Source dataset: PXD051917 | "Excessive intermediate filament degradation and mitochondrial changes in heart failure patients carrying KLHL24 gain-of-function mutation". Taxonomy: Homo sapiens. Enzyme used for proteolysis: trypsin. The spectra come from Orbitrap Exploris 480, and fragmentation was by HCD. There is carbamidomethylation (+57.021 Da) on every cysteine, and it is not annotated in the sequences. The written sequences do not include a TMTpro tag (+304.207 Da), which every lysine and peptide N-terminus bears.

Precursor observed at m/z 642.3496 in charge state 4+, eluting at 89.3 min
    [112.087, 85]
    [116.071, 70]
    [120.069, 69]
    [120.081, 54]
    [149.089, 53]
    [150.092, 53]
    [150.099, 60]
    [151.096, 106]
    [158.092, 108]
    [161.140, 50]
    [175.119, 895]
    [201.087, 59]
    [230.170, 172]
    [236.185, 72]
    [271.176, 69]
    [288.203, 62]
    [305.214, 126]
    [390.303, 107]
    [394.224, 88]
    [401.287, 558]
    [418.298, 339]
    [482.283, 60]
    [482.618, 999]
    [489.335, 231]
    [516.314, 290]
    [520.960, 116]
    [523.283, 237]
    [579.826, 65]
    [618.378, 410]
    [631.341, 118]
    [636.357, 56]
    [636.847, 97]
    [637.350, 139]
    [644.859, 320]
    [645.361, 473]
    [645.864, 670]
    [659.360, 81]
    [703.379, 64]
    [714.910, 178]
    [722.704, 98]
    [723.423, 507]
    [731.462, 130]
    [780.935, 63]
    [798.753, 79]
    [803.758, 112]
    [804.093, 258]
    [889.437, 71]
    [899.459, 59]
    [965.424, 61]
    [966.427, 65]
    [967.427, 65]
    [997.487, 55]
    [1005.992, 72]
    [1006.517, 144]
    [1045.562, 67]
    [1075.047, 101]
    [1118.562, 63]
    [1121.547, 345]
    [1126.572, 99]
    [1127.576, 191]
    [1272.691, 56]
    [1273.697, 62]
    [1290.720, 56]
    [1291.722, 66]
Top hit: IAELCDDPKERDDILR [99%]
PTMs: only the fixed ones | Molecular formula: C97[13C]14H186N26[15N]4O36S | Theoretical neutral mass: 2565.3718 Da | Error: -1.0 ppm | Bond coverage: 12 of 15
Annotated peaks: 482.62 = y9³⁺, 175.12 = y1, 401.29 = y3, 723.42 = y9²⁺, 618.38 = b3, 1121.55 = b7, 418.30 = b1, 516.31 = y4, 489.34 = b2, 714.91 = y9-NH3²⁺, 1006.52 = b6, 731.46 = b4, 305.21 = cleaved tag, 631.34 = y5, 520.96 = y10³⁺, 158.09 = y1-NH3, 390.30 = a1, 1075.05 = y15²⁺, 722.70 = b13³⁺, 394.22 = y6²⁺, 112.09 = imm(R-NH3), 271.18 = y2-NH3, 1045.56 = int. PKERDD, 780.94 = y10²⁺, 288.20 = y2, 899.46 = y7-NH3, 201.09 = int. AE